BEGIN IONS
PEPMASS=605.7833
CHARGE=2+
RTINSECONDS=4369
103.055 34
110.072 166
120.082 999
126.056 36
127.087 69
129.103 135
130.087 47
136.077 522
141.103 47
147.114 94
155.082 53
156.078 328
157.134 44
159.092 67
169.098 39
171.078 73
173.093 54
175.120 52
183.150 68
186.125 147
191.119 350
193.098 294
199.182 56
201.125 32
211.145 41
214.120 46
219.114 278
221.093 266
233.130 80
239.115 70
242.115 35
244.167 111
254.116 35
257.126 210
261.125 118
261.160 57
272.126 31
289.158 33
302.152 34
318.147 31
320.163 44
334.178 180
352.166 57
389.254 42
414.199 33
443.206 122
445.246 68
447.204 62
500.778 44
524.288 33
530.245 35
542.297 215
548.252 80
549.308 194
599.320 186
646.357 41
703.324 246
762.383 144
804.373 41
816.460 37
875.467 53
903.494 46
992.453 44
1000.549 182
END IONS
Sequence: FATSTPYWTH
Confidence: 99%
Other candidates: n/a
Mods: none
Molecular formula: C58H75N13O16
Monoisotopic mass: 1209.5455 Da
Matched intensity: 54%
Cleavages seen: 7 of 9
Source protein: Very-long-chain 3-oxoacyl-CoA reductase (CAALFM_CR06070WA, Q59V93)
Protein positions: 292-301
Organism: Candida albicans
Cleavage: one end was not made by the enzyme
Residues whose order the peaks leave open: F1-A2, P6-Y7
Interpreted peaks: y1 = 156.078, y2 = 257.126, y3 = 443.206, y5 = 703.324, y5²⁺ = 352.166, y6 = 804.373, y8 = 992.453, b2 = 219.114, b3 = 320.163, y2-H2O = 239.115, b3-H2O = 302.152, a2 = 191.119, internal AT-H2O = 155.082, internal AT = 173.093, internal PY-CO = 233.130, internal PY = 261.125, internal PYW = 447.204, internal TPYW = 548.252, H immonium = 110.072, F immonium = 120.082, Y immonium = 136.077, W immonium = 159.092

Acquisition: The analysed material came from Candida albicans. Sample details: material: isolated mitochondria; extract: FASP trypsin digest. Proteins were subjected to digestion with trypsin. Run on LTQ Orbitrap Elite, fragmented with HCD.